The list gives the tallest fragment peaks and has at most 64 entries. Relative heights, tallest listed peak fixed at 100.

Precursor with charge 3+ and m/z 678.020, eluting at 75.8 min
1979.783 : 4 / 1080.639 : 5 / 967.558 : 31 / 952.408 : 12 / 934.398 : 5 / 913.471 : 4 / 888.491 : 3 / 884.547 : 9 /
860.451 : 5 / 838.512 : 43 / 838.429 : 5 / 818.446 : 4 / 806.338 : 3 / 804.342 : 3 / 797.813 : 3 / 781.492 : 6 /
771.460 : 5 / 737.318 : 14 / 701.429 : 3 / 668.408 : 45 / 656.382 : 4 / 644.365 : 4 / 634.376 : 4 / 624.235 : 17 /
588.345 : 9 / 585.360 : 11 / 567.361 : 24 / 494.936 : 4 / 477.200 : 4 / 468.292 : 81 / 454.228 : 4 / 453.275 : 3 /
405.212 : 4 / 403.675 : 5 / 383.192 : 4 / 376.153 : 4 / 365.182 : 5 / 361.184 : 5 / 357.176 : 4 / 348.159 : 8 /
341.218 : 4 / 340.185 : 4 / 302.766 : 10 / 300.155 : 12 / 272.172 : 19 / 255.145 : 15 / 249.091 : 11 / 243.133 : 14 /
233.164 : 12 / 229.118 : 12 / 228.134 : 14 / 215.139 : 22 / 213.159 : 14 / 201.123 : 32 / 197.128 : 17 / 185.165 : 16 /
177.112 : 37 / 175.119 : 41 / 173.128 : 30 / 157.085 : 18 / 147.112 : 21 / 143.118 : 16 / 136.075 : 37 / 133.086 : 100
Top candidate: TM[Oxidation]VEM[Oxidation]LSQIEGLTVPVPR
Confidence: confident
Calculated mass: 2031.0380 Da
Explained intensity: 56%
Bonds covered: 14 of 17
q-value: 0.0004
Precursor neutral mass: 2031.038 Da
Order not shown by the fragments: T1-M2, S7-Q8, P15-V16
Labelled peaks:
1979.783 : 4 none / 1080.639 : 5 y10 / 967.558 : 31 y9 / 952.408 : 12 b8 / 934.398 : 5 b8-H2O / 913.471 : 4 none / 888.491 : 3 none / 884.547 : 9 none /
860.451 : 5 none / 838.512 : 43 y8 / 838.429 : 5 none / 818.446 : 4 none / 806.338 : 3 b7-H2O / 804.342 : 3 none / 797.813 : 3 none / 781.492 : 6 y7 /
771.460 : 5 none / 737.318 : 14 b6 / 701.429 : 3 none / 668.408 : 45 y6 / 656.382 : 4 none / 644.365 : 4 none / 634.376 : 4 none / 624.235 : 17 b5 /
588.345 : 9 none / 585.360 : 11 none / 567.361 : 24 y5 / 494.936 : 4 none / 477.200 : 4 b4 / 468.292 : 81 y4 / 454.228 : 4 none / 453.275 : 3 none /
405.212 : 4 none / 403.675 : 5 none / 383.192 : 4 none / 376.153 : 4 internal M[Oxidation]VE / 365.182 : 5 none / 361.184 : 5 none / 357.176 : 4 none / 348.159 : 8 b3 /
341.218 : 4 none / 340.185 : 4 none / 302.766 : 10 none / 300.155 : 12 internal IEG / 272.172 : 19 y2 / 255.145 : 15 y2-NH3 / 249.091 : 11 b2 / 243.133 : 14 internal IE /
233.164 : 12 none / 229.118 : 12 internal VE / 228.134 : 14 none / 215.139 : 22 internal LT / 213.159 : 14 none / 201.123 : 32 internal LS / 197.128 : 17 internal VP / 185.165 : 16 none /
177.112 : 37 none / 175.119 : 41 y1 / 173.128 : 30 internal LS-CO / 157.085 : 18 none / 147.112 : 21 none / 143.118 : 16 none / 136.075 : 37 none / 133.086 : 100 none

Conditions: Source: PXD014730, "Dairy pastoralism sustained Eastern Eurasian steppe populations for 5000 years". The proteins underwent trypsin digestion. Mass spectrometer used: Q Exactive.